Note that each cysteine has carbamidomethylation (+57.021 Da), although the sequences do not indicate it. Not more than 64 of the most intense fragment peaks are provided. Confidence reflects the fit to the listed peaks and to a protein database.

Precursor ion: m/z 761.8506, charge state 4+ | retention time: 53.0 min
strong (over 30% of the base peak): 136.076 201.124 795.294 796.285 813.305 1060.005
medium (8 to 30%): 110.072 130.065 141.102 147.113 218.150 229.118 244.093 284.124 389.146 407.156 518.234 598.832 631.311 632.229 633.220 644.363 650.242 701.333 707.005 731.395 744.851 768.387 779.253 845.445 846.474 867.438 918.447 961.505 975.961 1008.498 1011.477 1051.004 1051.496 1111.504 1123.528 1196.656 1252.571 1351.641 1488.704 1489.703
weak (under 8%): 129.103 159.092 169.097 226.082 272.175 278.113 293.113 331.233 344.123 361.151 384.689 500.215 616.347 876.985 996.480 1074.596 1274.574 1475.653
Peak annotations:
- y1 +K, 147.113
- y2 +A, 218.150
- y3 +L, 331.233
- y6 +PSE, 644.363
- y7 +S, 731.395
- y8 +N, 845.445
- y9 +Y, 1008.498
- y10 +D, 1123.528
- y11 +E, 1252.571
- y12 +V, 1351.641
- y13 +H, 1488.704
- y13++, 744.851
- y16++ +SFI, 918.447
- y17++ +D, 975.961
- y18++ +A, 1011.477
- y19++ +P, 1060.005
- y19+++, 707.005
- b2 +EN, 244.093
- b3 +Y, 407.156
- b5 +EN, 650.242
- b6 +Y, 813.305
- y1-H2O, 129.103
- y2-NH3, 201.124
- y19-H2O++, 1051.004
- y19-NH3++, 1051.496
- b2-H2O, 226.082
- b3-H2O, 389.146
- b5-H2O, 632.229
- b5-NH3, 633.220
- b6-H2O, 795.294
- b6-NH3, 796.285
- internal-PA-CO, 141.102
- internal-PA, 169.097
- internal-VE, 229.118
- internal-NY, 278.113
- internal-PAD, 284.124
- internal-YE, 293.113
- internal-PADSFI, 631.311
- immonium H, 110.072
- immonium Y, 136.076
- y13 M+1, 1489.703
ID: ENYENYIPADSFIHVEDYNSPSELAK (confidence 99%)
Modified residues: none; Chemical formula: C136H194N32O48; Precursor error: +0.3 ppm; Bond coverage: 19 of 25; Protein: 4-galactosyl-N-acetylglucosaminide 3-alpha-L-fucosyltransferase 9 (FUT9, Q9Y231); Position in protein: 275-300; Organism: Homo sapiens; Precursor neutral mass: 3043.373 Da; Order taken from the database: E1-N2, E4-N5, S11-I13, P21-E23

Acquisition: organism=Homo sapiens. Protein digestion was performed with trypsin. Fragmented by HCD.